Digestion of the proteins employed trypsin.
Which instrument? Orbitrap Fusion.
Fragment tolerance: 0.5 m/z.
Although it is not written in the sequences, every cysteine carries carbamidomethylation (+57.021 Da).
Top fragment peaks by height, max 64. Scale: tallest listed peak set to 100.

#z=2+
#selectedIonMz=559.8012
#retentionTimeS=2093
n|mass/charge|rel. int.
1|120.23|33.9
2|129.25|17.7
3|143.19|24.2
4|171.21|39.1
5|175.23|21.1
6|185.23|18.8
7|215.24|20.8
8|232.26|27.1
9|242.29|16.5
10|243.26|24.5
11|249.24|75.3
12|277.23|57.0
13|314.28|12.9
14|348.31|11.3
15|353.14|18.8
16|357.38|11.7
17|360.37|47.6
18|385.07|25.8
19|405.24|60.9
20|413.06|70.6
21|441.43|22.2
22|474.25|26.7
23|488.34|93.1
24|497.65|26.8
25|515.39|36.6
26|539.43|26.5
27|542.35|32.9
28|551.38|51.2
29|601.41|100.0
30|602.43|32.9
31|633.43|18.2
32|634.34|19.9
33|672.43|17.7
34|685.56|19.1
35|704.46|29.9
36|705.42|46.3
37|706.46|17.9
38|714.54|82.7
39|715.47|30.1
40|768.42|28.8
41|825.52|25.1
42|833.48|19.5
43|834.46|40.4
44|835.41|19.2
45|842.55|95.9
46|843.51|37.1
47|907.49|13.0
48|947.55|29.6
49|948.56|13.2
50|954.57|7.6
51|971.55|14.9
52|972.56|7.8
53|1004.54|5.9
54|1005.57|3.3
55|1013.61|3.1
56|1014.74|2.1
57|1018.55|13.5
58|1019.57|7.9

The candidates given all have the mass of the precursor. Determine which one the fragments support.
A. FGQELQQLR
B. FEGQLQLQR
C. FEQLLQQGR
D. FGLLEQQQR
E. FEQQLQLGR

C

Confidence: 99%
Marked peaks: 175.23 is y1; 232.26 is y2; 360.37 is y3; 488.34 is y4; 601.41 is y5; 714.54 is y6; 842.55 is y7; 971.55 is y8; 277.23 is b2; 405.24 is b3; 215.24 is y2-NH3; 825.52 is y7-NH3; 954.57 is y8-NH3; 249.24 is a2; 602.43 is y5 isotope; 715.47 is y6 isotope; 843.51 is y7 isotope; 972.56 is y8 isotope